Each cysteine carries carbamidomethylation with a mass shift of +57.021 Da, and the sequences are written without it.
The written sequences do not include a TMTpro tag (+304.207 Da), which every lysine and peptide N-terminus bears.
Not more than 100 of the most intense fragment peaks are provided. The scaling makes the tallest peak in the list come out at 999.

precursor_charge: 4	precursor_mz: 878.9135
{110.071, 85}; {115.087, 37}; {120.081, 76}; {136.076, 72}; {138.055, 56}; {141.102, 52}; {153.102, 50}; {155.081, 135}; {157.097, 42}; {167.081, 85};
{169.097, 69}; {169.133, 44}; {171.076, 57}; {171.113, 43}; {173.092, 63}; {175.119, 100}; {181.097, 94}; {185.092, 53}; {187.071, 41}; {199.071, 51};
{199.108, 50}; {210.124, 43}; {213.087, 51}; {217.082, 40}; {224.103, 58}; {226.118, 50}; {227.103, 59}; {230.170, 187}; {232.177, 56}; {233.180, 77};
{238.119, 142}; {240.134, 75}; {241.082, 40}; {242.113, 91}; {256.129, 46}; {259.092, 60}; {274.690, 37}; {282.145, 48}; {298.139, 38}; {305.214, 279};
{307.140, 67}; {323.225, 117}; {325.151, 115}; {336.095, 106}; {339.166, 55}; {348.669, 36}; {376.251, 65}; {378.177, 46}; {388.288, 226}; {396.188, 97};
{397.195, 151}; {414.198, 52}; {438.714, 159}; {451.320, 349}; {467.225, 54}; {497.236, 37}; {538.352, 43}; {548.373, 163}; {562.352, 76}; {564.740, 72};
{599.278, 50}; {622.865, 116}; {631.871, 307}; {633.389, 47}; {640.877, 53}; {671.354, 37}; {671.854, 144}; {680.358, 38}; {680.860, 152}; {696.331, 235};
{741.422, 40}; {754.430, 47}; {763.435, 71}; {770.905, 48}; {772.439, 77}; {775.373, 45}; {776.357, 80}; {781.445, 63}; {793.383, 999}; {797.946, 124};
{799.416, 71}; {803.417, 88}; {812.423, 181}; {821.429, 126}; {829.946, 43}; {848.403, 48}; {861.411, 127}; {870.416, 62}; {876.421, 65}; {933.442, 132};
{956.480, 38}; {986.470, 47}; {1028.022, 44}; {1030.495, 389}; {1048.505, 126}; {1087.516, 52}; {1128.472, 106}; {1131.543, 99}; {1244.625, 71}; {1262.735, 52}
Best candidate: AGKS(+79.97)GTST(+79.97)PTTPGSTAITPGT(+79.97)PPSYSSR
Assignment confidence: very weak, 15%
Alternatives: AGKSGT(+79.97)ST(+79.97)PTTPGSTAITPGT(+79.97)PPSYSSR (very weak, 15%); AGKS(+79.97)GTSTPTT(+79.97)PGSTAITPGT(+79.97)PPSYSSR (very weak, 10%); AGKSGT(+79.97)STPTT(+79.97)PGSTAITPGT(+79.97)PPSYSSR (very weak, 10%); other (weak, 50%)
These differ only in where the modification sits.
Annotation, taking the likeliest candidate: 136.076 immonium Y, 175.119 y1, 224.103 internal-PGS-H2O, 238.119 internal-TPG-H2O, 242.113 internal-PGS, 256.129 internal-TPG, 282.145 internal-PPS, 305.214 intact tag, 336.095 internal-PGT(+79.97), 348.669 y6++, 376.251 b1, 397.195 y7++, 414.198 internal-PGSTA, 438.714 y8-H3PO4++, 467.225 y9-H3PO4++, 564.740 y10++, 599.278 y5, 680.860 b8-H3PO4++, 696.331 y6, 775.373 y7-H2O, 776.357 y7-NH3, 793.383 y7, 870.416 b11-H2O++, 876.421 y8-H3PO4, 933.442 y9-H3PO4, 1030.495 y10-H3PO4, 1128.472 y10, 1131.543 y11-H3PO4, 1244.625 y12-H3PO4

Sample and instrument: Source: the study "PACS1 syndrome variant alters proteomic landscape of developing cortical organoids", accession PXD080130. The sample derives from Homo sapiens. Recorded for this sample: material: cortical organoids. Digestion enzyme: trypsin. Acquisition details: instrument Orbitrap Fusion Lumos, fragmentation HCD.